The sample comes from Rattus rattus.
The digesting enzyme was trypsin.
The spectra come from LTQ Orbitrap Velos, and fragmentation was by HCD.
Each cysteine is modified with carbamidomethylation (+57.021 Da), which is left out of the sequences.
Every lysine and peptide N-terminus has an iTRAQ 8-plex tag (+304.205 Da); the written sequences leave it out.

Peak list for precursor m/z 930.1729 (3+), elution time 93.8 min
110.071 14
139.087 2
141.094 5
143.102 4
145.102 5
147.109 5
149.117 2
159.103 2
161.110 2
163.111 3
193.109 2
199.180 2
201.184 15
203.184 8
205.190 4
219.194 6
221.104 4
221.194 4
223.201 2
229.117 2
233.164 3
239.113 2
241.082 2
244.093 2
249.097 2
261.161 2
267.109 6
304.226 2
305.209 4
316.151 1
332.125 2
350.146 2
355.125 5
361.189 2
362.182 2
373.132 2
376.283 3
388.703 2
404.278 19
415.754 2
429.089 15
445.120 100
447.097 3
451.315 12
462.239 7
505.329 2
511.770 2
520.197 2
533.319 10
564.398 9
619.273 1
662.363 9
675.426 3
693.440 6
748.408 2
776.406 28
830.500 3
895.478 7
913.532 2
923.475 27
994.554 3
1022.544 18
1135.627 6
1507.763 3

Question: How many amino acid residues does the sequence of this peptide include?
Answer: The peptide is 18 residues long.

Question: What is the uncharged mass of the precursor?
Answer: It comes to 2787.497 Da, via (m/z − 1.00728) × 3.

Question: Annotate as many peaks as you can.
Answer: imm H (110.071), whole tag (305.209), SDL internal (316.151), EEN-H2O internal (355.125), NFV internal (361.189), EEN internal (373.132), a1 (376.283), b1 (404.278), y4++ (415.754), y1 (451.315), a2 (505.329), EENF internal (520.197), b2 (533.319), y2 (564.398), b3 (662.363), y3-H2O (675.426), y3 (693.440), a4 (748.408), b4 (776.406), y4 (830.500), a5 (895.478), y5-CH4SO (913.532), b5 (923.475), a6 (994.554), b6 (1022.544), b7 (1135.627)

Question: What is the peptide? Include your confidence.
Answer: VEENFVILFSDLTM[Oxidation]HELK
Confidence: 0.99

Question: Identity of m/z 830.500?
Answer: The ion observed at m/z 830.500 is y4. It represents the last 4 residues (HELK), charge 1+.

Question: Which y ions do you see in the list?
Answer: y1, y2, y3 and y4.